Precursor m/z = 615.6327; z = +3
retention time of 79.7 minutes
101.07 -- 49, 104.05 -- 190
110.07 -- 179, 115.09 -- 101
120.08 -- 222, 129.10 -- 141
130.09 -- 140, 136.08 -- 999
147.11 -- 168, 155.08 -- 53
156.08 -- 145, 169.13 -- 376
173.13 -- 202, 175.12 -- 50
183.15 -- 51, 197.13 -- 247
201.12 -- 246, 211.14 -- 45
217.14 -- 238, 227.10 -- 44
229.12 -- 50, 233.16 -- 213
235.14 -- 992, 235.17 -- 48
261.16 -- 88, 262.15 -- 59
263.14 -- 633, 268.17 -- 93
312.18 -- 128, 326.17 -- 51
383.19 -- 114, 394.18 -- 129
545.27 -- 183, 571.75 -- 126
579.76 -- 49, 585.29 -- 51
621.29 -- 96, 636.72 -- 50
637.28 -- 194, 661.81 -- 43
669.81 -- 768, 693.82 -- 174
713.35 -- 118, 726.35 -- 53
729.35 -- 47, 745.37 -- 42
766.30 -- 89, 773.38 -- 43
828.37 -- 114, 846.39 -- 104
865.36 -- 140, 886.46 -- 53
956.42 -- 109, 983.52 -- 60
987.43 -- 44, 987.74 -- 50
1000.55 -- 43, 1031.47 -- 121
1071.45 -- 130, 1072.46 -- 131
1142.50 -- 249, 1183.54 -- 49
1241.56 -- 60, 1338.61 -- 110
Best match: YVMLPVADQDQC[Carbamidomethyl]IRH
How sure: 99%
Alternative assignments: n/a
Mods: carbamidomethylation on C12
Chemical formula: C79H125N23O24S2
Calculated monoisotopic mass: 1843.8709 Da
Matched intensity: 64%
Bonds covered: 12 of 14
Protein match: Haptoglobin (HP, P00738)
Residues: 298-312
Species: Homo sapiens
Neutral mass: 1843.876 Da
Order taken from the database: Y1-V2, C12-I13
Ions assigned:
immonium Q	101.07
immonium M	104.05
immonium H	110.07
immonium Y	136.08
y1	156.08
internal-PV-CO	169.13
internal-LP-CO	183.15
internal-PV	197.13
internal-LP	211.14
a2	235.14
b2	263.14
internal-PVA	268.17
y2	312.18
internal-PVAD	383.19
b3	394.18
y9 2+	571.75
y4	585.29
y10 2+	621.29
y11 2+	669.81
y5	713.35
y12 2+	726.35
y6	828.37
y7	956.42
y8	1071.45
y8 isotope	1072.46
y9	1142.50
y10	1241.56
y11	1338.61

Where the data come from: Sample from Homo sapiens. Experimental condition: method: Q Exactive, LC-MS/MS. Precursors were fragmented using HCD.